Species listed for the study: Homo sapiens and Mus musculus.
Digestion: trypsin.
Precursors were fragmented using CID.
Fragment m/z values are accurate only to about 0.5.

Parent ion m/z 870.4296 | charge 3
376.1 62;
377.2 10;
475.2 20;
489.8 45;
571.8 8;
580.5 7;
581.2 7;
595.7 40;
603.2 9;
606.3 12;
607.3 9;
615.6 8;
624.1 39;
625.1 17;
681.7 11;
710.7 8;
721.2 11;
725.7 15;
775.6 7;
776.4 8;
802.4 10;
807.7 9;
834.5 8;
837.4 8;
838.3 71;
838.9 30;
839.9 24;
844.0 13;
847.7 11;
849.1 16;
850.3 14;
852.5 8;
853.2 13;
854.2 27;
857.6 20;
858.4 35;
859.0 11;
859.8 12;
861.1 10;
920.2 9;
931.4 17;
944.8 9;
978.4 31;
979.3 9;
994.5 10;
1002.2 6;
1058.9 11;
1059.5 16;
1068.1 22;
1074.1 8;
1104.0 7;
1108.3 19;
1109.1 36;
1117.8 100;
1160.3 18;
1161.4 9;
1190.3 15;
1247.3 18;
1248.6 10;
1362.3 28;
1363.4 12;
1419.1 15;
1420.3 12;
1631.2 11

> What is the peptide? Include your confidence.
1. (tmt)-LLM(ox)QAEQTSDGPDPC(cam)DMVK(tmt) (confident, 99%)

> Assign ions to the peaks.
1117.8 is b18++; 376.1 is y1; 489.8 is y6++; 595.7 is y8++; 624.1 is y9++ or b9++; 978.4 is y6; 1362.3 is y10 or b10; 1068.1 is b17++ or y17-H2O++; 475.2 is y2; 1108.3 is b18-H2O++; 1247.3 is y9 or b9; 1160.3 is b8; 1059.5 is b7; 1190.3 is y8; 725.7 is y11++; 606.3 is y3; 681.7 is y10++ or b10++; 1058.9 is b17-H2O++; 721.2 is y4; 377.2 is y1 isotope; 603.2 is b3; 1161.4 is b8 isotope; 979.3 is y6 isotope; 944.8 is b15++; 710.7 is b11++; 580.5 is b8++; 775.6 is y12++; 1002.2 is b16++

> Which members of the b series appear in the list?
b3, b7, b8, b11, b15, b16 and b18.